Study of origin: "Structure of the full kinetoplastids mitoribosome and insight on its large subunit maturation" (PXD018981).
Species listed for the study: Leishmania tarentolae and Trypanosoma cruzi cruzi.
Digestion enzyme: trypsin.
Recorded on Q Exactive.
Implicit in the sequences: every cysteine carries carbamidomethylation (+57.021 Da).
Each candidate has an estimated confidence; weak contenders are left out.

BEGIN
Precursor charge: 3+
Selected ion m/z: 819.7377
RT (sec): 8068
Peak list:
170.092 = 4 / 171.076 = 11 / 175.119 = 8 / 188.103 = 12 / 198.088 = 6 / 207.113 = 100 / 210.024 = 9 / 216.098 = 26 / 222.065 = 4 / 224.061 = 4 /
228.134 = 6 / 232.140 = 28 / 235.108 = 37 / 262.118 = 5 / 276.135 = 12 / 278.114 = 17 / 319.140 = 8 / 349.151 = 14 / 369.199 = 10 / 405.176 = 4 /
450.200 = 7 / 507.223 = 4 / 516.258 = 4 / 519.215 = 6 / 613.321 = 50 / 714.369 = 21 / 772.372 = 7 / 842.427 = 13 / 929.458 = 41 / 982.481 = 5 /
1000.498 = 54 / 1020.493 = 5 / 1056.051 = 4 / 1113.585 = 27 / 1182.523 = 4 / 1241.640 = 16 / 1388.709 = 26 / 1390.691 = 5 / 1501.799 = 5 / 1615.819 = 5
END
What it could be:
  AYNTSTGFNIFQLASQTPFHGR | 0.99
Modifications: none
Molecular formula: C111H161N31O33
Calculated monoisotopic mass: 2456.1873 Da
Mass error: +1.6 ppm
Intensity explained: 87%
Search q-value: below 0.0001
Protein: Uncharacterized protein (LtaPh_2624200, A0A640KK23)
Residues: 91-112
Protein's organism: Leishmania tarentolae
Neutral mass: 2456.191 Da
Residues whose order the peaks leave open: A1-Y2, S5-N9, P18-F19
Annotation: 175.12 -> y1; 188.10 -> NT-CO internal; 198.09 -> NT-H2O internal; 207.11 -> a2; 216.10 -> NT internal; 228.13 -> NI internal; 232.14 -> y2; 235.11 -> b2; 262.12 -> FN internal; 276.14 -> FQ internal; 278.11 -> YN internal; 319.14 -> GFN internal; 349.15 -> b3; 369.20 -> y3; 450.20 -> b4; 613.32 -> y5; 714.37 -> y6; 842.43 -> y7; 929.46 -> y8; 982.48 -> y9-H2O; 1000.50 -> y9; 1113.59 -> y10; 1241.64 -> y11; 1388.71 -> y12; 1501.80 -> y13